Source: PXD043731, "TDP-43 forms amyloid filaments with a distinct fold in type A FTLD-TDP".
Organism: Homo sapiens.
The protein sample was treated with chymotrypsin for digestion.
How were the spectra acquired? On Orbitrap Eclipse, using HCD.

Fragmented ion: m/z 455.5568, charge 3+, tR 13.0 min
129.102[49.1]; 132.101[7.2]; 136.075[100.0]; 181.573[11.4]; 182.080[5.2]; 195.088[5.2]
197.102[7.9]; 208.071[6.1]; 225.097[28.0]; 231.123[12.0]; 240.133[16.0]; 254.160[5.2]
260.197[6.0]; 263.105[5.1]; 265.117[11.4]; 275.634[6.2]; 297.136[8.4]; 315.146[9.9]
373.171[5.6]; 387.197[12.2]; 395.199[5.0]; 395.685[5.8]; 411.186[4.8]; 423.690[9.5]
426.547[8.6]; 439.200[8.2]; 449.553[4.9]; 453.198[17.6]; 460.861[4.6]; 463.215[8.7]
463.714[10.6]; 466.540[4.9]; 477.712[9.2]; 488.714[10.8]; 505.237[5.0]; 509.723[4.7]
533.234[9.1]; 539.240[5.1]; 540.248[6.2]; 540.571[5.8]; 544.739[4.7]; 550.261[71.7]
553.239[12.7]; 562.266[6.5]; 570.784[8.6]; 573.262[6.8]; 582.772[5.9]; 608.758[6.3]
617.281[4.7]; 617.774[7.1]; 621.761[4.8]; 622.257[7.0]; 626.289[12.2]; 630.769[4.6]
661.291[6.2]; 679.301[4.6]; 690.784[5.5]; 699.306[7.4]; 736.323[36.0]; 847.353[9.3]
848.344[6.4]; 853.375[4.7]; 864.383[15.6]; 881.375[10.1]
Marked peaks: 225.097 is b_2; 453.198 is b_7^2; 553.239 is b_9^2; 488.714 is b_8^2; 426.547 is y_10^3; 570.784 is y_9^2; 197.102 is a_2; 132.101 is y_1; 622.257 is b_5-NH3; 562.266 is y_9-NH3^2; 260.197 is y_2; 449.553 is prec-H2O^3; 617.281 is b_10^2
Top hit: SHEEREHAEKL
How sure: very high
PTMs: none | Elemental formula: C56H89N19O21 | Monoisotopic mass: 1363.6480 Da | Mass error: +0.4 ppm | Backbone bonds with an ion: 6 of 10 | Protein: Ferritin heavy chain (FTH1, P02794) | Residues: 60-70 | Protein's organism: Homo sapiens | Termini: one end was not made by the enzyme